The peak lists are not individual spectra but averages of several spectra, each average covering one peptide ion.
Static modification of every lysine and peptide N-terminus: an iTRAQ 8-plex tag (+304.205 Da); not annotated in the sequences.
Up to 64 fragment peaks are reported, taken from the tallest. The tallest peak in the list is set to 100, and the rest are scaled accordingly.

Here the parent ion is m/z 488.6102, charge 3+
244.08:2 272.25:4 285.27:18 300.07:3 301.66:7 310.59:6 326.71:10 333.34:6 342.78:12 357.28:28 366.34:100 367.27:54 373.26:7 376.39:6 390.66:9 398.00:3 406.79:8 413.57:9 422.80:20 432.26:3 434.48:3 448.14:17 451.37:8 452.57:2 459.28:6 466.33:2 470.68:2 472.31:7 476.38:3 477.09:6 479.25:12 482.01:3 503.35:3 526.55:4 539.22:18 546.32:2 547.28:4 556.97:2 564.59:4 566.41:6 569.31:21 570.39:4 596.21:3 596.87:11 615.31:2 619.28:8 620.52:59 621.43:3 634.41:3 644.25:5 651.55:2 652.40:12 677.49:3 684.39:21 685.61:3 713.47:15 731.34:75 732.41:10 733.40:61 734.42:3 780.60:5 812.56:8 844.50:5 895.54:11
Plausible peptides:
1. AYIQDPVTPR	99%
PTMs: only the fixed ones
Molecular formula: C59[13C]7H106N17[15N]O19
Cleavages seen: 8 of 9
Order not shown by the fragments: P9-R10
Identified fragments: y2 272.25 | y5 2+ 285.27 | b3 2+ 326.71 | y6 2+ 342.78 | y3 373.26 | b1 376.39 | y7 2+ 406.79 | b5 2+ 448.14 | y4 472.31 | b2 539.22 | b7 2+ 546.32 | y5 569.31 | y5 isotope 570.39 | b8 2+ 596.87 | b3-H2O 634.41 | b3 652.40 | y6 684.39 | b4 780.60 | y7 812.56 | b5 895.54

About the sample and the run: Biological source: Arabidopsis thaliana. Fragmentation | CID. Low-resolution MS/MS; allow 0.5 m/z on fragment masses.